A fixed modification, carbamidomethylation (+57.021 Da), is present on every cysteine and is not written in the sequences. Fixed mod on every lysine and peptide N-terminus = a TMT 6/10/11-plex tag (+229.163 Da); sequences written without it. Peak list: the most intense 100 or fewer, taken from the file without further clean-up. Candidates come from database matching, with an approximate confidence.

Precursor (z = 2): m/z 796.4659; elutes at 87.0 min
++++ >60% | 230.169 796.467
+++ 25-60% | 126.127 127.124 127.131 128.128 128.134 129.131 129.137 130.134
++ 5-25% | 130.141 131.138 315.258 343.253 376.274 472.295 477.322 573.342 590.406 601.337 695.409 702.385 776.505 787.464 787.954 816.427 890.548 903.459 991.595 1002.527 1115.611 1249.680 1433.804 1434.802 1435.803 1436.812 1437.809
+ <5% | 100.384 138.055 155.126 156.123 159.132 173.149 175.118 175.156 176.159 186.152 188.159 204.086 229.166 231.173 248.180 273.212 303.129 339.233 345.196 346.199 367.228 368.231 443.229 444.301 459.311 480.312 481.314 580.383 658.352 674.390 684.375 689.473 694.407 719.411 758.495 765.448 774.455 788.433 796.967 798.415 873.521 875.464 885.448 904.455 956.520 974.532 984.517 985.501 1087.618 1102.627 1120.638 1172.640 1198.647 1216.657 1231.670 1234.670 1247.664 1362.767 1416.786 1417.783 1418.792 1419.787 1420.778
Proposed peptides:
#1 LEETNSVLTK, probability 99%
PTMs: only the fixed ones; Elemental formula: C64[13C]8H124N14[15N]2O23; Mass error: -3.9 ppm; Protein match: Rho-associated protein kinase 1 (Rock1, P70335); Protein positions: 941-950; Protein's organism: Mus musculus
Peak labels:
- 376.274: y1+
- 477.322: y2+
- 590.406: y3+
- 689.473: y4+
- 776.505: y5+
- 890.548: y6+
- 991.595: y7+
- 1120.638: y8+
- 1249.680: y9+
- 343.253: b1+
- 472.295: b2+
- 601.337: b3+
- 702.385: b4+
- 816.427: b5+
- 903.459: b6+
- 1002.527: b7+
- 1115.611: b8+
- 1216.657: b9+
- 459.311: y2-H2O+
- 758.495: y5-H2O+
- 873.521: y6-NH3+
- 1102.627: y8-H2O+
- 1231.670: y9-H2O+
- 684.375: b4-H2O+
- 798.415: b5-H2O+
- 885.448: b6-H2O+
- 984.517: b7-H2O+
- 985.501: b7-NH3+
- 1198.647: b9-H2O+
- 315.258: a1+
- 444.301: a2+
- 573.342: a3+
- 674.390: a4+
- 788.433: a5+
- 875.464: a6+
- 974.532: a7+
- 1087.618: a8+
- 787.464: parent-H2O++
- 787.954: parent-NH3++
- 796.467: parent++
- 303.129: TNS internal
- 230.169: whole tag
- 126.127: reporter ion
- 127.124: reporter ion
- 127.131: reporter ion
- 128.128: reporter ion
- 128.134: reporter ion
- 129.131: reporter ion
- 129.137: reporter ion
- 130.134: reporter ion
- 130.141: reporter ion
- 131.138: reporter ion
- 231.173: whole tag isotope
- 796.967: parent++ isotope
- 904.455: b6+ isotope

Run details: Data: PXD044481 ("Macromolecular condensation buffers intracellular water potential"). The sample was obtained from Mus musculus. The sample: material: primary lung fibroblasts; tmt channels: control, hypoosmotic, hyperosmotic, low temperature, high temperature (duplicates) mixed in one run. The sample was digested using trypsin. Spectra from Q Exactive, fragmentation method HCD.